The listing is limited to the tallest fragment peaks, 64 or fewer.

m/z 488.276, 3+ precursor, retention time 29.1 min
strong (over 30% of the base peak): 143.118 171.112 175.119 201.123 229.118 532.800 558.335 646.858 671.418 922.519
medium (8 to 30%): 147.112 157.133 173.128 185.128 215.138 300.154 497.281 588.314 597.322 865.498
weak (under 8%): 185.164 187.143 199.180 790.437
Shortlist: {"AVVEAAGGHLGQVVR": 0.99}
Modified residues: none | Monoisotopic mass: 1461.8052 Da | Explained intensity: 88% | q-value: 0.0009 | Order not fixed by the main ion series: A1-V2, G8-H9, G11-V14
Fragment annotation: y1 175.119, y5 558.335, y6 671.418, y8 865.498, y9 922.519, y10^2 497.281, y11^2 532.800, y12^2 597.322, y13^2 646.858, b2 171.112, y12-H2O^2 588.314, a2 143.118, internal VE-CO 201.123, internal VE 229.118, internal VEA 300.154

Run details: The peptides come from proteins digested with trypsin. Instrument used: Q Exactive HF.